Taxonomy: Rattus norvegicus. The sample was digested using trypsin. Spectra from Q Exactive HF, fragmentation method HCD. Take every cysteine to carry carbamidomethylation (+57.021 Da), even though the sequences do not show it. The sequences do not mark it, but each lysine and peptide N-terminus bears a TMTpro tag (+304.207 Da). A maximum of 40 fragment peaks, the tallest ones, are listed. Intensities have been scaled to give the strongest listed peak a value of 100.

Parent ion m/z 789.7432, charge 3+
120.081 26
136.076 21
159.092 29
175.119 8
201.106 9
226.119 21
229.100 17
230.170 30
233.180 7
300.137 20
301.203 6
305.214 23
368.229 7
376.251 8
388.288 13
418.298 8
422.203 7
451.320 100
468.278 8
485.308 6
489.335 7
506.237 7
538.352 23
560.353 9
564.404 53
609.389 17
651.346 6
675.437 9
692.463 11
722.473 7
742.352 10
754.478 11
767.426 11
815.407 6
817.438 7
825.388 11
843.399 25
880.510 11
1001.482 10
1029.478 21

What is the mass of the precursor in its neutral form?
It is 2366.208 Da, since (m/z − 1.00728) × 3 gives that value.

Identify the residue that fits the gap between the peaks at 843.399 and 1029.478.
The step is 186.079; tryptophan (W) has residue mass 186.079 and matches it.

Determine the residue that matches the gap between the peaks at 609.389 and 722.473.
A difference of 113.084 is observed; it matches leucine or isoleucine (L/I), residue mass 113.084.

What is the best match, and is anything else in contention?
YCNTWPMAVSMLASK (prob. 0.99)

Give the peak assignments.
- Y immonium, 136.076
- W immonium, 159.092
- PM-CO internal, 201.106
- PM internal, 229.100
- PMA internal, 300.137
- cleaved tag, 305.214
- y(1), 451.320
- b(1), 468.278
- y(2), 538.352
- y(3), 609.389
- y(4), 722.473
- b(3), 742.352
- a(4), 815.407
- b(4)-H2O, 825.388
- b(4), 843.399
- a(5), 1001.482
- b(5), 1029.478

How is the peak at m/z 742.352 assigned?
The ion b(3) gives the peak at m/z 742.352; it corresponds to the first 3 residues (YCN), charge 1+.